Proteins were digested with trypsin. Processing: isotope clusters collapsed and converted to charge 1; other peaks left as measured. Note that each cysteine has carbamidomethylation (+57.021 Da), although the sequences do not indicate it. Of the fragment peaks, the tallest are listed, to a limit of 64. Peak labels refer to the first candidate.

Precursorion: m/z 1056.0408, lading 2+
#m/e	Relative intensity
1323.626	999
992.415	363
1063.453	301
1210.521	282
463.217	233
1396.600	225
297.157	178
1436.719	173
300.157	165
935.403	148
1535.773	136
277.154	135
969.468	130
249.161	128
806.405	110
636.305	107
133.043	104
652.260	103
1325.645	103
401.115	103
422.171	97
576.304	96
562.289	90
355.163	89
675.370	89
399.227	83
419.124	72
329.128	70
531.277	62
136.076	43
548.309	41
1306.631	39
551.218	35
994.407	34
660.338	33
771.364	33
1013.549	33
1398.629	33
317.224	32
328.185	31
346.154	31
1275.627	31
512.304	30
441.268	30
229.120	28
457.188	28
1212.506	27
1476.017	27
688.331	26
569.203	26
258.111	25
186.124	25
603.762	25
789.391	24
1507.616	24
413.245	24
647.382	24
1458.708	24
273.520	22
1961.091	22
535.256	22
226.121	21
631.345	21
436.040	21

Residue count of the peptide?
It contains 18 residues.

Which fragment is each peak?
535.26 -> y4 | 636.31 -> y5 +T | 806.41 -> y7 +GL | 969.47 -> y8 +Y | 1323.63 -> y11 +PQE | 1436.72 -> y12 +I | 1535.77 -> y13 +V | 277.15 -> b2 +YL | 463.22 -> b4 +AD | 576.30 -> b5 +I | 675.37 -> b6 +V | 789.39 -> y7-17 | 249.16 -> a2 | 548.31 -> a5 | 229.12 -> internal-DI | 300.16 -> internal-LAD | 328.19 -> internal-DIV | 355.16 -> internal-PQE | 441.27 -> internal-DIVI | 688.33 -> internal-PQEYGL | 136.08 -> Y immonium

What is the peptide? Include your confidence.
YLADIVIPQEYGLTMQEK
Confidence in the match: 99%

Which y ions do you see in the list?
y4, y5, y7, y8, y11, y12 and y13.

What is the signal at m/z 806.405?
m/z 806.405 represents y7, namely the last 7 residues (GLTMQEK), charge 1+.

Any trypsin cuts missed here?
The peptide contains none.